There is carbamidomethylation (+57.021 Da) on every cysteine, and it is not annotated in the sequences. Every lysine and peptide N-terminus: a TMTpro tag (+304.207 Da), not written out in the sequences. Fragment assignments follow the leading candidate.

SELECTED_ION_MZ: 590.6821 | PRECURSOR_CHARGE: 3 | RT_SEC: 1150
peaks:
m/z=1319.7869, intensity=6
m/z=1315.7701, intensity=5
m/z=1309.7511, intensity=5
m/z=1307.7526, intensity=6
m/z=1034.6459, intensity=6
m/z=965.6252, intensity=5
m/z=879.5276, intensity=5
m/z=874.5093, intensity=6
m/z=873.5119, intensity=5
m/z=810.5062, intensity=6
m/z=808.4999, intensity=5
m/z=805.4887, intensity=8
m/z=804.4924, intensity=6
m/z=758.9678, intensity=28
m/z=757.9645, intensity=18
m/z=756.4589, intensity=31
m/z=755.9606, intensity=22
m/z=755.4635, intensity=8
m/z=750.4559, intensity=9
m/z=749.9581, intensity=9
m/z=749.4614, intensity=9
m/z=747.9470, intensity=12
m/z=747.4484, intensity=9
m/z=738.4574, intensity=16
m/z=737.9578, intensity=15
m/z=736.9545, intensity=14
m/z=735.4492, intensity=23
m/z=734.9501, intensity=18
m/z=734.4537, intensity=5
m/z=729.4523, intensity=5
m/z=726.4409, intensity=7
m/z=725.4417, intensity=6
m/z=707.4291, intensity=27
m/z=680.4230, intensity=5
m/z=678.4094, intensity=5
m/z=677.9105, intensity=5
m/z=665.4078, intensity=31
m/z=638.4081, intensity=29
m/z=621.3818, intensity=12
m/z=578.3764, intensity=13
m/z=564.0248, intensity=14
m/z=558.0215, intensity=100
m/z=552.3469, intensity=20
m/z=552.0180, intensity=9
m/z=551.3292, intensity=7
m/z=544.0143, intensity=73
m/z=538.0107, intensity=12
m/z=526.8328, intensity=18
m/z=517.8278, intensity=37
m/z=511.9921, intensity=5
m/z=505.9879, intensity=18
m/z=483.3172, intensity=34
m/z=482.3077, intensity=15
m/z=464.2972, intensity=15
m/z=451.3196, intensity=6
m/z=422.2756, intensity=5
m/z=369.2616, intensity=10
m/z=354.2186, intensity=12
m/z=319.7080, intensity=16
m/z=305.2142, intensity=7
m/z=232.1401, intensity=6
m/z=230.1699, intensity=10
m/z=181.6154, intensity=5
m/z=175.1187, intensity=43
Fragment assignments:
175.12,y1 +R
638.41,y5
319.71,y5++
369.26,b1++ +K
965.63,b3 +ID
483.32,b3++
621.38,y5-NH3
707.43,y6-H3PO4
354.22,y6-H3PO4++
1034.65,b4-H3PO4
517.83,b4-H3PO4++
558.02,prec-H3PO4+++
464.30,int(PPIR)
305.21,intact tag
Putative peptide: KIDS(ph)PPIRR (99%)
Modifications: phosphorylation on S4
Formula: C63[13C]14H135N18[15N]4O22P
Calculated mass: 1769.0210 Da
Error: +2.0 ppm
Matched intensity: 37%
Bonds covered: 4 of 8
Source protein: SLIT-ROBO Rho GTPase-activating protein 1 (SRGAP1, Q7Z6B7)
Protein positions: 929-937
Neutral mass: 1769.024 Da
Order not shown by the fragments: I2-D3, P5-R8

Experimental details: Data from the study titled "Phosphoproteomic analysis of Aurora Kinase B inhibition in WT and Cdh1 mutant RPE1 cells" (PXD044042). This one is from Homo sapiens. Digest: trypsin. Acquisition: HCD on Orbitrap Eclipse.